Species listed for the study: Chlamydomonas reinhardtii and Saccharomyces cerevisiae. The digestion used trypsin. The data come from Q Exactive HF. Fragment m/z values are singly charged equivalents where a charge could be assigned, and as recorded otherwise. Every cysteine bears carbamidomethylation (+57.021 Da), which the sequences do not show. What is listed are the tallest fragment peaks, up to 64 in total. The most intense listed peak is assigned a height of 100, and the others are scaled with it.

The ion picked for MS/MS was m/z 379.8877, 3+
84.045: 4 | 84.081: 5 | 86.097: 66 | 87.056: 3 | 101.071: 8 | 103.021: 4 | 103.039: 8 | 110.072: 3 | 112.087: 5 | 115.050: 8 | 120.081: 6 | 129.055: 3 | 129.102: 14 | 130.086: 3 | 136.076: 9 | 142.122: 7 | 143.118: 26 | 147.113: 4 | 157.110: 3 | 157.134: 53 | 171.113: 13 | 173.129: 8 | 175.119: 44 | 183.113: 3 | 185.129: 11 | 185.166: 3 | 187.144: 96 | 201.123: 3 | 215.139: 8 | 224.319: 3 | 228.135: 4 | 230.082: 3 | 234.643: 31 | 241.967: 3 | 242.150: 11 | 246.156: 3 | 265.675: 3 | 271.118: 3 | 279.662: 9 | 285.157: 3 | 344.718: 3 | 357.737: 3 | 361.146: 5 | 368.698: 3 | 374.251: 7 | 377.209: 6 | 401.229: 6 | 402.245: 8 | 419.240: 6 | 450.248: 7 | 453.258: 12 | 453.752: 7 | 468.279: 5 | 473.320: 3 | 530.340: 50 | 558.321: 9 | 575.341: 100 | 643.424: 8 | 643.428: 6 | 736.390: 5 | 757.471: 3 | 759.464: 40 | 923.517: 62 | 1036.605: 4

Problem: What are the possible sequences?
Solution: TIGIAVDHRR
Est. probability: 95%
Alternative assignments: none found

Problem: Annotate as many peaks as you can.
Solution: y1 = 175.119 | y3 = 468.279 | y3(2+) = 234.643 | y6(2+) = 377.209 | y8 = 923.517 | y9 = 1036.605 | b2 = 215.139 | y1-H2O = 157.110 | y6-NH3 = 736.390 | y6-NH3(2+) = 368.698 | y8-H2O(2+) = 453.258 | y8-NH3(2+) = 453.752 | a2 = 187.144 | internal IG-CO = 143.118 | internal IA-CO = 157.134 | internal IG = 171.113 | internal IA = 185.129 | internal GIA = 242.150 | immonium L/I = 86.097 | immonium H = 110.072 | immonium R-NH3 = 112.087

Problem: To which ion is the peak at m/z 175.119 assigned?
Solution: mz=175.119; ion=y1; description=the last residue (R), charge 1+